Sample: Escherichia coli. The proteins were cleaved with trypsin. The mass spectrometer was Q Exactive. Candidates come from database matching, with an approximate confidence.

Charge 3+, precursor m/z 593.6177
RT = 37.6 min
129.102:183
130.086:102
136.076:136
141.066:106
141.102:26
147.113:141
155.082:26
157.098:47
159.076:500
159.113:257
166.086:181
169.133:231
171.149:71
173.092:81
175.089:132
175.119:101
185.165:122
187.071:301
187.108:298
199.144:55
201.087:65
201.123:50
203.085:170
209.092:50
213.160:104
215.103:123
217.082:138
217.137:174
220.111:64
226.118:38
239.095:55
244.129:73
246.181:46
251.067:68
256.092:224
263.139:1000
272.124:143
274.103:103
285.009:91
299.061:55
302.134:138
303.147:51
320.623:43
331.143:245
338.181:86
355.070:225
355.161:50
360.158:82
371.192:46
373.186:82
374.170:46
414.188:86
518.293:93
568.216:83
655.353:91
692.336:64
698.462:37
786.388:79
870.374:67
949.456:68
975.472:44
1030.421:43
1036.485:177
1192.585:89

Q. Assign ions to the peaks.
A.
m/z 147.113: y1
m/z 246.181: y2
m/z 518.293: y5
m/z 655.353: y6
m/z 786.388: y7
m/z 949.456: y8
m/z 1036.485: y9
m/z 1192.585: y11
m/z 187.071: b2
m/z 274.103: b3
m/z 129.102: y1-H2O
m/z 130.086: y1-NH3
m/z 256.092: b3-H2O
m/z 355.161: b4-H2O
m/z 159.076: a2
m/z 226.118: internal GVS-H2O
m/z 244.129: internal GVS
m/z 272.124: internal DVG
m/z 302.134: internal SVD
m/z 371.192: internal VDVG
m/z 136.076: Y immonium

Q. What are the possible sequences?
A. DASVDVGVSYMHGQSVK
How sure: 99%

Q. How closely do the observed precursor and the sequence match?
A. Against the calculated m/z of 593.6174, the error is +0.4 ppm.